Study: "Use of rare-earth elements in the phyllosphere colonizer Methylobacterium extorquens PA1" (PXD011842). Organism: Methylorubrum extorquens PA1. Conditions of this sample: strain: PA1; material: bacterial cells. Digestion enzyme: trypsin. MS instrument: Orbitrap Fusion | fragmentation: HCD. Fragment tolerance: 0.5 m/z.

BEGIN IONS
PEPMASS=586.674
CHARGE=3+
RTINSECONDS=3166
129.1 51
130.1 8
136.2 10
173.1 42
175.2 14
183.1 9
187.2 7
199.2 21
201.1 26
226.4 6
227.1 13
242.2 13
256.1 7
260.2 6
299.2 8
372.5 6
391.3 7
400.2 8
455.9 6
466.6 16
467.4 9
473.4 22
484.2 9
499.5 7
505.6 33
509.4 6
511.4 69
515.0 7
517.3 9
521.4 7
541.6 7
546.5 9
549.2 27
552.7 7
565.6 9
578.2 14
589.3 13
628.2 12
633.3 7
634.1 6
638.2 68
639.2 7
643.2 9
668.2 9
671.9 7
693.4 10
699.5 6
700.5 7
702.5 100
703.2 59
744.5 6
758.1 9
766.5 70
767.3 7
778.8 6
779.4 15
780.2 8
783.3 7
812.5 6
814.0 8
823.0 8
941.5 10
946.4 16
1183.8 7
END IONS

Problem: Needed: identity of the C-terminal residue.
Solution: Arginine, written R.

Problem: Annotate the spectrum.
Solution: y1 +R (175.2) | y5 (546.5) | y6 +S (633.3) | y10^2+ (517.3) | y11^2+ +A (552.7) | y13^2+ +VA (638.2) | y14^2+ +E (702.5) | y15^2+ +K (766.5) | y15^3+ (511.4) | y16^2+ +L (823.0) | y16^3+ (549.2) | b2 +LL (227.1) | b4 +KE (484.2) | y14-H2O^2+ (693.4) | y16-H2O^2+ (814.0) | a2 (199.2)

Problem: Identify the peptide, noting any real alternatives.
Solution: LLKEVAAVMAVSGGTRR
Est. probability: 99%

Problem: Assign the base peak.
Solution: Assignment for m/z 702.5: y14^2+, i.e. the last 14 residues (EVAAVMAVSGGTRR), charge 2+.